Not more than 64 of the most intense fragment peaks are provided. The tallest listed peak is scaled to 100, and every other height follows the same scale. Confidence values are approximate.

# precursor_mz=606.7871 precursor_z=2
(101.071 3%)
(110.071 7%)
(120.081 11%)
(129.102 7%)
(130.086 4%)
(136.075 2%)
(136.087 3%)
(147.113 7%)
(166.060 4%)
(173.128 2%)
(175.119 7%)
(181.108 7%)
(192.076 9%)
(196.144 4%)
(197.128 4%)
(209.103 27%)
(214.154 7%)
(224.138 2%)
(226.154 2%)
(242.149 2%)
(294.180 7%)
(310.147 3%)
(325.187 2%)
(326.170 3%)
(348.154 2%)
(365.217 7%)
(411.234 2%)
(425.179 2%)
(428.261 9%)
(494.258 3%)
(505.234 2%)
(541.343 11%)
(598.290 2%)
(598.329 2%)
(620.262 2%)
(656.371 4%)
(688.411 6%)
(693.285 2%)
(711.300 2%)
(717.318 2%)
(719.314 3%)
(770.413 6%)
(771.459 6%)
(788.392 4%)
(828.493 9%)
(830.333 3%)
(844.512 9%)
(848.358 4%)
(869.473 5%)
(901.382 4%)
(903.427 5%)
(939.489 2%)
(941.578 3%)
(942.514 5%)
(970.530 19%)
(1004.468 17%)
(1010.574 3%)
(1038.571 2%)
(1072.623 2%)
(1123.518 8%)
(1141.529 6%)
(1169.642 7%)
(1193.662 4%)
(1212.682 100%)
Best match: AHTDFFEAFK
Estimated probability: 0.99
Close rivals: none found
Modifications: none; Molecular formula: C58H77N13O16; Backbone bonds with an ion: 8 of 9; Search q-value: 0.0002; Precursor neutral mass: 1211.560 Da
Marked peaks:
b2: 209.103
y8: 1004.468
imm F: 120.081
y9-18: 1123.518
y1: 147.113
a2: 181.108
imm H: 110.071
y2: 294.180
y3: 365.217
y1-18: 129.102
y9: 1141.529
y7: 903.427
b7: 848.358
y6: 788.392
y1-17: 130.086
b8-18: 901.382
b6: 719.314
b3: 310.147
b7-18: 830.333
y4: 494.258
internal FEA: 348.154
b4: 425.179

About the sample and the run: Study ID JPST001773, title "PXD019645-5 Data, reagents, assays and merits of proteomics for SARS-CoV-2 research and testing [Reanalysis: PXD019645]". The protease used was trypsin. The instrument used was Orbitrap Fusion Lumos.